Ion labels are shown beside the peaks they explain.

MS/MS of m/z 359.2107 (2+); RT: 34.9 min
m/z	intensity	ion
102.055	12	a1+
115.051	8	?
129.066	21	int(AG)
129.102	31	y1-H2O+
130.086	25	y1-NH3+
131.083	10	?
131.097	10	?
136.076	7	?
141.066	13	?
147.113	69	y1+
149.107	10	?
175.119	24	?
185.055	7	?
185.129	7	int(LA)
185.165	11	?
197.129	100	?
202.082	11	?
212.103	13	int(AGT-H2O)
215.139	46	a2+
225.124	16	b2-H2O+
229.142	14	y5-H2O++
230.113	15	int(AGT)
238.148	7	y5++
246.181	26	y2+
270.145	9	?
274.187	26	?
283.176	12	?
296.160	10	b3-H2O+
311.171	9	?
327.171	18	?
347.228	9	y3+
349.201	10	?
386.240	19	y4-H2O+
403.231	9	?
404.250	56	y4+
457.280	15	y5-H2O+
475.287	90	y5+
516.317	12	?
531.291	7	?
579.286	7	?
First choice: ELAGTVK
Estimated confidence: 0.95
Runners-up: none close
Chemical formula: C31H56N8O11 | Precursor error: -0.0 ppm | Matched intensity: 60% | Backbone bonds with an ion: 5 of 6 | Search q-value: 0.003

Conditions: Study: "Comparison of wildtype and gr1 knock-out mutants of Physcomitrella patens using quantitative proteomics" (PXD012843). The sample was prepared from Physcomitrium patens. Sample details: material: protonema; treatment: high light; time: 1 h; mixed genotypes: wild type background (plastid roGFP2 sensor line) and gr1 knockout. Proteins were subjected to digestion with trypsin. Instrument: Q Exactive, HCD.